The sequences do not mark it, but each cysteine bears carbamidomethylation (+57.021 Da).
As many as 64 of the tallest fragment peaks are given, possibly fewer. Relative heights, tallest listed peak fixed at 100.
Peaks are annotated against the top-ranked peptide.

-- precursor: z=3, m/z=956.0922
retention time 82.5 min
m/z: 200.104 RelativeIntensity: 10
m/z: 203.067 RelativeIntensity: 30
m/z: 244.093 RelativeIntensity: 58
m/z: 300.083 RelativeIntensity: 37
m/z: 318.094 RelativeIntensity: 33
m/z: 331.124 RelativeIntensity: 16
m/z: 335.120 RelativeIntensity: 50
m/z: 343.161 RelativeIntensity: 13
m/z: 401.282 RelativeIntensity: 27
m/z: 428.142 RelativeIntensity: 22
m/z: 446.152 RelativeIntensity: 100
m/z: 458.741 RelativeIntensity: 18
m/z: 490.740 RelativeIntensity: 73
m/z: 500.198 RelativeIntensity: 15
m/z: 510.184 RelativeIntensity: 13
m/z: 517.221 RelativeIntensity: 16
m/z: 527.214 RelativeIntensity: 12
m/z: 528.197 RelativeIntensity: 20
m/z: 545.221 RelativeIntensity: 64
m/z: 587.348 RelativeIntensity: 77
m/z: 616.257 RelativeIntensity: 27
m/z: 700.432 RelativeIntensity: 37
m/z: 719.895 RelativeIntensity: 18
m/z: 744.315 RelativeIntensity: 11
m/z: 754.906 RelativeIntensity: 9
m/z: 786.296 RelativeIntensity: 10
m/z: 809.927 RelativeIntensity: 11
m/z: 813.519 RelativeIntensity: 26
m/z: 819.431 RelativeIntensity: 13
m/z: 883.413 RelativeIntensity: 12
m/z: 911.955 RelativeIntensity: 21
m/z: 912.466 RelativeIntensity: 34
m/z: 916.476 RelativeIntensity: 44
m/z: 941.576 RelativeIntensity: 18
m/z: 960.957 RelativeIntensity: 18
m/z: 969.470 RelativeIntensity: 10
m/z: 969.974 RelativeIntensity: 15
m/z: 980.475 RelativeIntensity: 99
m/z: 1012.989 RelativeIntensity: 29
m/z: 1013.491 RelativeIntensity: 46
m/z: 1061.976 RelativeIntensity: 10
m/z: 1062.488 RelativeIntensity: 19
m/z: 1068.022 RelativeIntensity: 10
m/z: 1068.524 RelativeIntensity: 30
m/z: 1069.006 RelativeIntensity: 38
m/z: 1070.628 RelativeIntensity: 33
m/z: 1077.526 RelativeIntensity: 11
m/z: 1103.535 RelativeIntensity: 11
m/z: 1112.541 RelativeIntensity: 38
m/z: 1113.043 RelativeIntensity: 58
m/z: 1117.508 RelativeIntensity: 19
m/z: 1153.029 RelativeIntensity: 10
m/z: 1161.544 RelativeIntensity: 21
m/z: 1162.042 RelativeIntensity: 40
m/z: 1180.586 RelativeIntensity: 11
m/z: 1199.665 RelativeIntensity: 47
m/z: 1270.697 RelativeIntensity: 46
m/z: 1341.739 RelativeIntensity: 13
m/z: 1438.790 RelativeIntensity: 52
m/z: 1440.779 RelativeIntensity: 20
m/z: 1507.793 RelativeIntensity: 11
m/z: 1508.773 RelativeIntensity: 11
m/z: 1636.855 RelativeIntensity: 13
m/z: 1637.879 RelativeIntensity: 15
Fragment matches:
401.282,y3
587.348,y5
700.432,y6
813.519,y7
941.576,y8
1070.628,y9
1199.665,y10
1270.697,y11
1341.739,y12
1438.790,y13
719.895,y13²⁺
960.957,y17²⁺
1061.976,y19²⁺
1161.544,y21²⁺
203.067,b2
318.094,b3
446.152,b4
545.221,b5
616.257,b6
744.315,b7
1507.793,y14-H3PO4
1636.855,y15-H3PO4
911.955,y17-H3PO4²⁺
969.470,y18-H3PO4²⁺
1012.989,y19-H3PO4²⁺
1117.508,y20-NH3²⁺
1112.541,y21-H3PO4²⁺
1153.029,y21-NH3²⁺
300.083,b3-H2O
428.142,b4-H2O
527.214,b5-H2O
528.197,b5-NH3
200.104,internal AQ
244.093,internal DQ
331.124,internal SDQ
343.161,internal DQV
969.974,y18-H3PO4²⁺ iso1
1013.491,y19-H3PO4²⁺ iso1
1062.488,y19²⁺ iso1
1113.043,y21-H3PO4²⁺ iso1
1162.042,y21²⁺ iso1
Proposed peptide: DSDQVAQSDGEES(ph)PAAEEQLLGEHIK(+4) - 0.99
Formula: C114H177[2H]4N32O52P
Monoisotopic mass: 2865.2491 Da
Error: +2.0 ppm
Cleavages seen: 17 of 25
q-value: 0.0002
Precursor neutral mass: 2865.255 Da
Residues the ladder does not order: D1-S2, S8-D9, G10-S13, G22-E23, H24-K26

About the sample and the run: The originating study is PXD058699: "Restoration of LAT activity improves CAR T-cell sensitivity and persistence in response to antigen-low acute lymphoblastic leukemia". The sample is from Homo sapiens. The sample: strain: Jurkat (CD22BBz CAR clone) co-incubated with NALM6; material: cells; time: 15 min co-incubation; extract: phosphopeptides (TiO2 and Fe-NTA enrichment); fraction: high pH fraction 11. Protease for the digest: trypsin. Spectra were recorded on Q Exactive HF-X using HCD fragmentation.